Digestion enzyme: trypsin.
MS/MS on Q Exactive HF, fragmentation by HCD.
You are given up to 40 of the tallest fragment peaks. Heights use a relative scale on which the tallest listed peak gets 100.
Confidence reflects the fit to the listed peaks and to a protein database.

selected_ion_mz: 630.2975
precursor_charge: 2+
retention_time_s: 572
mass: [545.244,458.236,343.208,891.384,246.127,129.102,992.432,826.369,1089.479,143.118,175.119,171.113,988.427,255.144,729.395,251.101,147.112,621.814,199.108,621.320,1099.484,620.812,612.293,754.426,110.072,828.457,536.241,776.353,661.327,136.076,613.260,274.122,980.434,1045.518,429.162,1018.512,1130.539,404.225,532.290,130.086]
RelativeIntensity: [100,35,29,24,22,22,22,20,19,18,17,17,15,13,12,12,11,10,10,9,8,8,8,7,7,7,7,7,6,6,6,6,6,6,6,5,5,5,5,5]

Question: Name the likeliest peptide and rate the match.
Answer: GIPTDDEQATGR (very strong)

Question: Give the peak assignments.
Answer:
mz,ion
143.118,a2
171.113,b2
175.119,y1
199.108,int(PT)
404.225,y4
429.162,int(PTDD)
536.241,y10-H2O++
545.244,y10++
661.327,y6
776.353,y7
891.384,y8
992.432,y9
1089.479,y10